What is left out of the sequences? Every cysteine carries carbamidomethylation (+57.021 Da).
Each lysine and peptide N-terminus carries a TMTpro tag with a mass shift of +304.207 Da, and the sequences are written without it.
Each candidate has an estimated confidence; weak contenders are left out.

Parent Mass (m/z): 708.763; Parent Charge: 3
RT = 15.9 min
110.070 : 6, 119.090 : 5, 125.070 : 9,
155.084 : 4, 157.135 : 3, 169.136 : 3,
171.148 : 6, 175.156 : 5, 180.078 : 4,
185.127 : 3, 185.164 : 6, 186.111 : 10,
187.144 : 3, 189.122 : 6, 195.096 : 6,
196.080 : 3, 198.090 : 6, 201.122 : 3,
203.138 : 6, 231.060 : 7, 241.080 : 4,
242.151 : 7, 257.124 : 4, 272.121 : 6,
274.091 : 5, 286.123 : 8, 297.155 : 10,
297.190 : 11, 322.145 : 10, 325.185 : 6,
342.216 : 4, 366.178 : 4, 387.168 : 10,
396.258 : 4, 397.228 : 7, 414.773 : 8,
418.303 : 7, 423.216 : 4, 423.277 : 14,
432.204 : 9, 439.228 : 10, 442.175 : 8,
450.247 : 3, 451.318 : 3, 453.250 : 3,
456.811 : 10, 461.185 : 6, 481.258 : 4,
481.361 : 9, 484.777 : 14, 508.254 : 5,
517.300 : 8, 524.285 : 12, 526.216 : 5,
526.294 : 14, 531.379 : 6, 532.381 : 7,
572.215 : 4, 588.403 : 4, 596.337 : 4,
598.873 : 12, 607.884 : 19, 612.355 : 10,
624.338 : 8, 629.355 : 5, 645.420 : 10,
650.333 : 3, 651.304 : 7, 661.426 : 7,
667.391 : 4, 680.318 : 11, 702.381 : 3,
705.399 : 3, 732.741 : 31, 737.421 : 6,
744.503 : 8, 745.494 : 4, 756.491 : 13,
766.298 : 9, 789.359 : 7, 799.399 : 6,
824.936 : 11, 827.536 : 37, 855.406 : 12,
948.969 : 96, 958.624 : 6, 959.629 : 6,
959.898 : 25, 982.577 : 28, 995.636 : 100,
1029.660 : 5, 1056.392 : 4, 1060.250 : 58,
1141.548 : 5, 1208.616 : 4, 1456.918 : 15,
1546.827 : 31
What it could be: {"LLGGVTIAQGGVLPNIQAV": 0.80, "anything else": 0.20}
Precursor neutral mass: 2123.267 Da
Interpreted peaks: 189.122 y(2), 418.303 b(1), 531.379 b(2), 588.403 b(3), 624.338 y(6)-NH3, 645.420 b(4), 737.421 y(7)-NH3, 744.503 b(5), 827.536 b(6)-H2O, 958.624 b(7), 959.629 b(7) M+1, 1029.660 b(8)

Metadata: The sample derives from Homo sapiens. Conditions of this sample: run type: fraction series; material: spinal cord tissue; extract: high-pH reversed-phase peptide fraction; fraction: 58. Protease used: trypsin. Fragmentation: HCD; instrument: Orbitrap Astral.